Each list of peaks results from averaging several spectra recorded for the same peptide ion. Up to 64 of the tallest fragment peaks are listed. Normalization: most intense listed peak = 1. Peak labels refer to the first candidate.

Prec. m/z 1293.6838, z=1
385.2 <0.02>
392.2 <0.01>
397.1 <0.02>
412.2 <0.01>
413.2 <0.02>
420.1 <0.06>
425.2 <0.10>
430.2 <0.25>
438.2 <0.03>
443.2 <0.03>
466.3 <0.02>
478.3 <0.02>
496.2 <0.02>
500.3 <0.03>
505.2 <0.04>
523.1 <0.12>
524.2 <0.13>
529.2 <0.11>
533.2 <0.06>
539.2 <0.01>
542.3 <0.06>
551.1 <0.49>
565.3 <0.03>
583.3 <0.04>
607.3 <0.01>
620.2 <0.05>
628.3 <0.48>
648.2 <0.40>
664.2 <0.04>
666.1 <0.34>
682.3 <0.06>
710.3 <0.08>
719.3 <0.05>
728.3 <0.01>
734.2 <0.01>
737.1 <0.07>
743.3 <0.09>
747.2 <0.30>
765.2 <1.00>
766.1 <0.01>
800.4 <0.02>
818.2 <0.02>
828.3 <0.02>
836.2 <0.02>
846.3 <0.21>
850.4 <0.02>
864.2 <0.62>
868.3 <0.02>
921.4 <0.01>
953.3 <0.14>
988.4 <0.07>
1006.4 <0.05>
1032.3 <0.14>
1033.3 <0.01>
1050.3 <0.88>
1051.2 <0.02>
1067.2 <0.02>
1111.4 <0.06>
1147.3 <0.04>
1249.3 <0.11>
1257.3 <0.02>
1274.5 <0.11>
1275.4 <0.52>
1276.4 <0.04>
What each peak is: y3 +WPK (430.2), y4 +V (529.2), y5 +V (628.3), y6 +D (743.3), y8 +PI (953.3), b6 (551.1), b7 +D (666.1), b8 +V (765.2), b9 +V (864.2), b10 +W (1050.3), b6-18 (533.2), b7-18 (648.2), b8-18 (747.2), b9-18 (846.3), b10-18 (1032.3), a6 (523.1), prec-18 (1275.4), b8 isotope (766.1), b10 isotope (1051.2)
Proposed peptide: Q[Gln->pyro-Glu]AGTPIDVVWPK 0.99
PTMs: cyclisation to pyroglutamate on Q1 | Chemical formula: C61H92N14O17 | Theoretical neutral mass: 1292.6765 Da | Share of listed intensity explained: 78% | Bond coverage: 6 of 11 | Protein: Spermidine/putrescine-binding periplasmic protein (potD, P0AFK9) | Organism: Escherichia coli | Residues whose order the peaks leave open: Q1-T4, P5-I6, P11-K12

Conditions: The analysed material came from Escherichia coli. Which fragmentation method? CID. The fragment scans are low resolution (about ±0.5 m/z).